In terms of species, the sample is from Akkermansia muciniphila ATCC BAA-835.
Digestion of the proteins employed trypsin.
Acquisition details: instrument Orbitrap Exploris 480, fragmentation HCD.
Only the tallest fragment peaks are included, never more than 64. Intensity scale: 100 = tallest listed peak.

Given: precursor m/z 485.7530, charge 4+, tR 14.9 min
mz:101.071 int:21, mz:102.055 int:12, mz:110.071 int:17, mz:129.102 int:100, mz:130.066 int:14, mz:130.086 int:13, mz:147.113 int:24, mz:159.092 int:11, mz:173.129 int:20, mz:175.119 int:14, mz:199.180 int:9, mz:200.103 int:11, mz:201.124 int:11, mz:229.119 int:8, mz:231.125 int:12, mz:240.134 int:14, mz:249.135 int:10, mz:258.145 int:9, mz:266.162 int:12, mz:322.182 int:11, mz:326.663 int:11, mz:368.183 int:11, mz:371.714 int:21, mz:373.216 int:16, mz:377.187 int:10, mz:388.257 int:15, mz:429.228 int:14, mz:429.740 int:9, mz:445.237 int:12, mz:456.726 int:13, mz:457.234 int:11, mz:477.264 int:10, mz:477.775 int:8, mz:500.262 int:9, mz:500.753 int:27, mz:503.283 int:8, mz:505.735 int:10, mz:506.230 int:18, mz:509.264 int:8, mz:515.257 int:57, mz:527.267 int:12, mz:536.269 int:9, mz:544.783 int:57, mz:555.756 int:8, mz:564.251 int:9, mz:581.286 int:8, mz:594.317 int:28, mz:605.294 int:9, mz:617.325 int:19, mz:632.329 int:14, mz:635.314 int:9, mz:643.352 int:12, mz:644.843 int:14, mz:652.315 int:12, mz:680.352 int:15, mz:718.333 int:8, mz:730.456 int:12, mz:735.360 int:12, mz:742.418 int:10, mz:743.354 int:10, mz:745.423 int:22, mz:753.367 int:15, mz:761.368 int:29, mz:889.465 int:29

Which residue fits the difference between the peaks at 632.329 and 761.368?
The residue mass of glutamate (E) is 129.043, which matches the gap of 129.039.

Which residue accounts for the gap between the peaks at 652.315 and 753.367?
Observed difference: 101.052. Matching residue: threonine (T). Residue mass: 101.048.

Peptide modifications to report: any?
None to report.

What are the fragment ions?
147.113,y1 +K
388.257,y3 +LQ
503.283,y4 +D
632.329,y5 +E
761.368,y6 +E
889.465,y7 +K
445.237,y7(2+)
509.264,y8(2+) +Q
544.783,y9(2+) +A
594.317,y10(2+) +V
644.843,y11(2+) +T
680.352,y12(2+) +A
266.162,b2 +KH
581.286,b4 +WE
652.315,b5 +A
326.663,b5(2+)
753.367,b6 +T
377.187,b6(2+)
129.102,y1-H2O
130.086,y1-NH3
258.145,y2-NH3
743.354,y6-H2O
500.262,y8-H2O(2+)
500.753,y8-NH3(2+)
536.269,y9-NH3(2+)
249.135,b2-NH3
564.251,b4-NH3
735.360,b6-H2O
368.183,b6-H2O(2+)
173.129,internal-TV-CO
200.103,internal-AQ
201.124,internal-TV
229.119,internal-DL
101.071,imm Q
102.055,imm E
110.071,imm H
159.092,imm W

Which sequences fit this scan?
KHWEATVAQKEEDLQK (high, 99%)

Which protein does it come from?
Capsular exopolysaccharide family (Amuc_1413, B2UKW3), residues 347 to 362.

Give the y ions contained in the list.
y1, y3, y4, y5, y6, y7, y8, y9, y10, y11 and y12.